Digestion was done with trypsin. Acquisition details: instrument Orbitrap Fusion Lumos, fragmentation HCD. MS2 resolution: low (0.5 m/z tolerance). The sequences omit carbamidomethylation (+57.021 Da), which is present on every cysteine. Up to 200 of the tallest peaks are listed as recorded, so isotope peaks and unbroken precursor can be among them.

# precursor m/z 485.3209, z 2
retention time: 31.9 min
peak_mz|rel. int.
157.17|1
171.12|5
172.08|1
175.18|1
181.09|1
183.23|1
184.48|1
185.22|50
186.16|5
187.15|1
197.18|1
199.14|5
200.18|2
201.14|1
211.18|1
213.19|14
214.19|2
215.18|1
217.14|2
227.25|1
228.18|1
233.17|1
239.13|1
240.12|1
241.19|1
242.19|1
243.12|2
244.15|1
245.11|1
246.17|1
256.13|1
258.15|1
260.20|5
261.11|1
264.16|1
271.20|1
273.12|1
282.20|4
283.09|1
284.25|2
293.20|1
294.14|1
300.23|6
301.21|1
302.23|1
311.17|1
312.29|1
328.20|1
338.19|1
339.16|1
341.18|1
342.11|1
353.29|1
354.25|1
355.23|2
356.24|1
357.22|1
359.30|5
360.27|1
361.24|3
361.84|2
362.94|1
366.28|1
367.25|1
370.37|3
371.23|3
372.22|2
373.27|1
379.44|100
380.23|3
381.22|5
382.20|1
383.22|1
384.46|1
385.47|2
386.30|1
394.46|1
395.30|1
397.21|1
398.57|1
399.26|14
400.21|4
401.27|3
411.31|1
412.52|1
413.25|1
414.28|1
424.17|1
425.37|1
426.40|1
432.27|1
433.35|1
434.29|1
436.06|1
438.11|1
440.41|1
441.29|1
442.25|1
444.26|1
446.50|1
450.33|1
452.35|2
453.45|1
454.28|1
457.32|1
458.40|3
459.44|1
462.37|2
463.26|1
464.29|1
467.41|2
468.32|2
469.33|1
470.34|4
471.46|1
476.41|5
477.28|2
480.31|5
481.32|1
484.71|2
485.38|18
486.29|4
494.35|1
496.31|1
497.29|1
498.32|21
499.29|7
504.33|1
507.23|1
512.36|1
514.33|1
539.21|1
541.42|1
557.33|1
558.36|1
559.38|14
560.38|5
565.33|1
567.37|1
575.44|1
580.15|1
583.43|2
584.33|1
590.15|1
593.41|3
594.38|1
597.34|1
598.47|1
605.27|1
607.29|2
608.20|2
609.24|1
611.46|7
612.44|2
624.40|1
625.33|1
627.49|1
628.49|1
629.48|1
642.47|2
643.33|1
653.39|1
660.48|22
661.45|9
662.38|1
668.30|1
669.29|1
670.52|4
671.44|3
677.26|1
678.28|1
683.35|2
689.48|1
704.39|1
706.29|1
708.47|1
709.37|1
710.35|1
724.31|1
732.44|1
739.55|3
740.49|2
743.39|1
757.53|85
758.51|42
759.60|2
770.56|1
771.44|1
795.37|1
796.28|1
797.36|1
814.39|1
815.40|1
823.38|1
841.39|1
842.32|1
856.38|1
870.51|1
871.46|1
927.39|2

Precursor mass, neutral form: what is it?
Evaluating 2 × (m/z − 1.00728) gives 968.627 Da.

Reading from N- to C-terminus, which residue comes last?
Lysine (K).

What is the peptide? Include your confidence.
1. VIPTTVVIK: 99%

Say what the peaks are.
185.22,a2
213.19,b2
260.20,y2
282.20,a3
359.30,y3
360.27,y3 M+1
379.44,y7++
458.40,y4
459.44,y4 M+1
476.41,prec-H2O++
559.38,y5
560.38,y5 M+1
593.41,b6-H2O
594.38,b6-H2O M+1
611.46,b6
612.44,b6 M+1
660.48,y6
661.45,y6 M+1
739.55,y7-H2O
740.49,y7-H2O M+1
757.53,y7
758.51,y7 M+1

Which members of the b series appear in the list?
b2 and b6.

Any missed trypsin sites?
Count: 0.

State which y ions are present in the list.
y2, y3, y4, y5, y6 and y7.